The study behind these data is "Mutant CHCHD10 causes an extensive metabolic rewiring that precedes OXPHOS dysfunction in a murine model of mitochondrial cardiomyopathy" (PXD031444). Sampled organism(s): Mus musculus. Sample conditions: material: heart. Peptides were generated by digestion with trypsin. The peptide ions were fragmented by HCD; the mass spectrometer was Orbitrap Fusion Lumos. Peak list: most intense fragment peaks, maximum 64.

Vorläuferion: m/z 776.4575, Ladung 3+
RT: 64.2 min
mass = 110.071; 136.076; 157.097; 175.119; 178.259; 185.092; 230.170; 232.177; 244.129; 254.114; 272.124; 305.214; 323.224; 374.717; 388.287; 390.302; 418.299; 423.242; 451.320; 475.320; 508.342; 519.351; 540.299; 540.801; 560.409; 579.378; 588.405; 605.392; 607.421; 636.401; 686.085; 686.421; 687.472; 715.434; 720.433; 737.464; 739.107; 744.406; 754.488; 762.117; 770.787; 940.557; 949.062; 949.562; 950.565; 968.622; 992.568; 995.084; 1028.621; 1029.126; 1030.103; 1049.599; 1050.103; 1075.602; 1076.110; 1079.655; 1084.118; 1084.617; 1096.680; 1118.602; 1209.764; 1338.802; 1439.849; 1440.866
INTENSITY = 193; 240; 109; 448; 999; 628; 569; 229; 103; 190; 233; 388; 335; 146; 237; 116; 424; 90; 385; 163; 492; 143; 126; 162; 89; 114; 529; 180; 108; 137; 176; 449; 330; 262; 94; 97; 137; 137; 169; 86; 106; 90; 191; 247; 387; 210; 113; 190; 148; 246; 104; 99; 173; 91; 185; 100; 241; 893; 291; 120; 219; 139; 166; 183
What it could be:
  [+42.0106]-AASPSK[+304.2071]TEIQTIFK[+304.2071]R, probability 0.99
Mods: acetylation on the N-terminus, a TMTpro tag on K6 and a TMTpro tag on K14 | Theoretical neutral mass: 2326.3506 Da | Mass error: +0.0 ppm | Explained intensity: 30% | Backbone bonds with an ion: 10 of 14 | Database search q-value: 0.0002 | Neutral mass: 2326.351 Da
Annotation: 157.097: a(2), 175.119: y(1), 185.092: b(2), 244.129: a(3), 254.114: b(3)-H2O, 272.124: b(3), 305.214: intact tag, 607.421: y(2), 686.085: y(12)+++, 720.433: y(9)++, 737.464: y(3)-NH3, 754.488: y(3), 770.787: precursor-NH3+++, 968.622: y(5), 1028.621: y(12)++, 1029.126: y(12)++ isotope, 1079.655: y(6)-NH3, 1096.680: y(6), 1118.602: b(8), 1209.764: y(7), 1338.802: y(8), 1439.849: y(9)